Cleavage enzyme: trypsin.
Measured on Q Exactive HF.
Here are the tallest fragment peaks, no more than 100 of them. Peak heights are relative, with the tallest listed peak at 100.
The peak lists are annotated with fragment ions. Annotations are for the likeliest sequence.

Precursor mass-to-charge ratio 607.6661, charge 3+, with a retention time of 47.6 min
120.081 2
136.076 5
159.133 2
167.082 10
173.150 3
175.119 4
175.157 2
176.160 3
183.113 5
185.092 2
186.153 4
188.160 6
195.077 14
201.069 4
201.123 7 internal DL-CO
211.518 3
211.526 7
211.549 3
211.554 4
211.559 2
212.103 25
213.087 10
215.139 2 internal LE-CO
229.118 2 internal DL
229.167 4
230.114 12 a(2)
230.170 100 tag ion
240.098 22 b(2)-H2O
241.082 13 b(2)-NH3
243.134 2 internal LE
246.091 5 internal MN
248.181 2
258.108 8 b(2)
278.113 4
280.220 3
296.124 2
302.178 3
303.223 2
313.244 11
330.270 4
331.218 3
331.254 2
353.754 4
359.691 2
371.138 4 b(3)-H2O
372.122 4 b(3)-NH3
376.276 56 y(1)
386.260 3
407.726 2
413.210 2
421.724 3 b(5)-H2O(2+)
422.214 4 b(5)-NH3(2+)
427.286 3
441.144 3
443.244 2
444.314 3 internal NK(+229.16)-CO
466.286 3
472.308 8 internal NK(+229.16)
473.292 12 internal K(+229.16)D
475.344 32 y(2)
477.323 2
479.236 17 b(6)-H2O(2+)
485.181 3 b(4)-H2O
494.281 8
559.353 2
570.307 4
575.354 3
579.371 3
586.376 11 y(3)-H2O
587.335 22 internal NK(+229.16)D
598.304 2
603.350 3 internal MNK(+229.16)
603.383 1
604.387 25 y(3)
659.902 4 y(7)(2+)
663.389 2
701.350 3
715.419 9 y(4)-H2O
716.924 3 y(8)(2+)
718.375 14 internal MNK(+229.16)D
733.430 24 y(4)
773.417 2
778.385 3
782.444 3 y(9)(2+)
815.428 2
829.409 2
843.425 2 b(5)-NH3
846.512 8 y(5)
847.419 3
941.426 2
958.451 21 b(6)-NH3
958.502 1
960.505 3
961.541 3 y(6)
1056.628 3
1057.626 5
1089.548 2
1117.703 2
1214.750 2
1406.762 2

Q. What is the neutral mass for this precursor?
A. 1819.976 Da. Working: subtract the proton mass 1.00728 from the m/z, then multiply by 3.

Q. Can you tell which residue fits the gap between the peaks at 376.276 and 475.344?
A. Peak-to-peak difference 99.068; matches valine (V), residue mass 99.068.

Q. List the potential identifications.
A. QEMNK(+229.16)DLEEVK(+229.16) - confident, 99%

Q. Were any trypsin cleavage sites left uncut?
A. The count is 1, after K5.